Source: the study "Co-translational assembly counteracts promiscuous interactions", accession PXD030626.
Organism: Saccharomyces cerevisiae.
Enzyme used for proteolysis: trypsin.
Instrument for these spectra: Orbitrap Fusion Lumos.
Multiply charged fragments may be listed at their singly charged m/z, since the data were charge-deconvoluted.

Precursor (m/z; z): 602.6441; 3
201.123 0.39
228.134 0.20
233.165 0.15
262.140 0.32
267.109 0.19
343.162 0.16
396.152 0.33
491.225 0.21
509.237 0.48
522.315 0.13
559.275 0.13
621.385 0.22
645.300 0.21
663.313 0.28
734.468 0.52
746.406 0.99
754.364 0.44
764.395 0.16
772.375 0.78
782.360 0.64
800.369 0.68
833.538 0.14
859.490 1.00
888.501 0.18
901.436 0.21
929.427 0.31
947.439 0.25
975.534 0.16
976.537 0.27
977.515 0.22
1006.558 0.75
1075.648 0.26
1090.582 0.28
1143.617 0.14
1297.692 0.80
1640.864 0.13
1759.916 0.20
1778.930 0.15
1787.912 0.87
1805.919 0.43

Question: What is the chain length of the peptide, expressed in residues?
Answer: 16 residues long.

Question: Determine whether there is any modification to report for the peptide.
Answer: Yes, the peptide bears formylation on the N-terminus.

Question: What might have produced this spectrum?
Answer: (fo)-HTELPGHFIGLNTVDK, high

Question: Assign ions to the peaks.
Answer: 262.140 (y2); 746.406 (y7); 859.490 (y8); 1006.558 (y9); 1143.617 (y10); 1297.692 (y12); 1640.864 (y15); 267.109 (b2); 396.152 (b3); 509.237 (b4); 663.313 (b6); 800.369 (b7); 947.439 (b8); 559.275 (b10^2); 491.225 (b4-H2O); 645.300 (b6-H2O); 782.360 (b7-H2O); 929.427 (b8-H2O); 772.375 (a7); 1805.919 (precursor); 201.123 (internal-TV); 228.134 (internal-LN)

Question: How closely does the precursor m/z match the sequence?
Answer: Calculated m/z 602.6442 implies an error of -0.2 ppm.

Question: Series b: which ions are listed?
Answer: b2, b3, b4, b6, b7, b8 and b10.

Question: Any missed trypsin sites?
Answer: None present.